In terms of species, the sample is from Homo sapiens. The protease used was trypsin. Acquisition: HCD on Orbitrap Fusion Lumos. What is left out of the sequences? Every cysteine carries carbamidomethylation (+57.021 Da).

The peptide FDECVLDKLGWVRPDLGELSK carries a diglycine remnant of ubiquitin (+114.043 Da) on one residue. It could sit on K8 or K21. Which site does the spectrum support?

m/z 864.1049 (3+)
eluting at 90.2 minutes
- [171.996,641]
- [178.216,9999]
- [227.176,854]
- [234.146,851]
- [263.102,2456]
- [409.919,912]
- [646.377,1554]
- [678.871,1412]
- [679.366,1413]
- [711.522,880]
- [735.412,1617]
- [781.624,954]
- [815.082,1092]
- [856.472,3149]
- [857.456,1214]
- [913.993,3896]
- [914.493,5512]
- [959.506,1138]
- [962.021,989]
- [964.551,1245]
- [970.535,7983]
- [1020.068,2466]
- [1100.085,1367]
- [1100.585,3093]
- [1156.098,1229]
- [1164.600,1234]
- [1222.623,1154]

The ion evidence from y6 at 646.377, y12++ at 678.871 and y13++ at 735.412 matches a modified K8 and not a modification on K21. The peptide is FDECVLDK(gg)LGWVRPDLGELSK, with the modification on K8.

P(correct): 0.99
Fragment ions:
m/z 234.146: y2
m/z 263.102: b2
m/z 646.377: y6
m/z 678.871: y12++
m/z 735.412: y13++
m/z 815.082: y20+++
m/z 856.472: y14++
m/z 913.993: y15++
m/z 914.493: y15++ isotope
m/z 962.021: y16-NH3++
m/z 970.535: y16++
m/z 1020.068: y17++
m/z 1100.085: y18++
m/z 1100.585: y18++ isotope
m/z 1156.098: y19-NH3++
m/z 1164.600: y19++